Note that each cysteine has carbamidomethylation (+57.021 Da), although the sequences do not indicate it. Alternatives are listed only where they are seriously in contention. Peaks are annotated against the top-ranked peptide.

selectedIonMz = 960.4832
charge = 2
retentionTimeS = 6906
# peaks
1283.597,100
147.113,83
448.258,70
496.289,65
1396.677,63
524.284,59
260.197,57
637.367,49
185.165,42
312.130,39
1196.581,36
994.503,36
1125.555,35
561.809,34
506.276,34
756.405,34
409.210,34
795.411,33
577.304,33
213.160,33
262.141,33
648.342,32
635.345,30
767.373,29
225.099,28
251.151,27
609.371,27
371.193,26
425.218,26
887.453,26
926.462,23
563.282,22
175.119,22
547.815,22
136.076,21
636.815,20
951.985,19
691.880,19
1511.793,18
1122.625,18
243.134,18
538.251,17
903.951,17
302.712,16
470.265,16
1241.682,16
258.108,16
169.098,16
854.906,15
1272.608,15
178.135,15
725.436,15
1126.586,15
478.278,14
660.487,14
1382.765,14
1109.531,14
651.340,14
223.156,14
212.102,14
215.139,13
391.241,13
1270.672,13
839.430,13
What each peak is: 147.113 -> y1 | 185.165 -> a2 | 213.160 -> b2 | 223.156 -> internal HL-CO | 225.099 -> internal SH | 251.151 -> internal HL | 258.108 -> internal AEG | 260.197 -> y2 | 312.130 -> internal SSH | 391.241 -> y3 | 425.218 -> internal SSHL | 448.258 -> y4 | 496.289 -> a5 | 506.276 -> b5-H2O | 524.284 -> b5 | 563.282 -> b11 2+ | 577.304 -> y5 | 609.371 -> a6 | 636.815 -> b12 2+ | 637.367 -> b6 | 648.342 -> y6 | 767.373 -> y14 2+ | 795.411 -> y7 | 903.951 -> y17 2+ | 926.462 -> b9 | 994.503 -> y9 | 1109.531 -> y10 | 1125.555 -> b11 | 1196.581 -> y11 | 1272.608 -> b12 | 1283.597 -> y12 | 1396.677 -> y13
Call: LVSSHLSSDAQFAEGMLK
Confidence: 0.99
Precursor error: +3.1 ppm
Intensity explained: 66%
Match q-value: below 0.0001
Observed mass: 1918.952 Da
Residues the ladder does not order: A10-Q11

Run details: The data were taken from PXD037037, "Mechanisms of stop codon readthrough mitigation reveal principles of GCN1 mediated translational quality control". The study covers Caenorhabditis elegans and Homo sapiens. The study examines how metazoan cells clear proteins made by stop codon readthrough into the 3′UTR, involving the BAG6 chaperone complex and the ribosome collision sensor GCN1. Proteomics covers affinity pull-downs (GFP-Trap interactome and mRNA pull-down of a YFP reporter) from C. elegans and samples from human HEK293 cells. Proteolysis was carried out with trypsin. These are HCD spectra acquired on Q Exactive HF.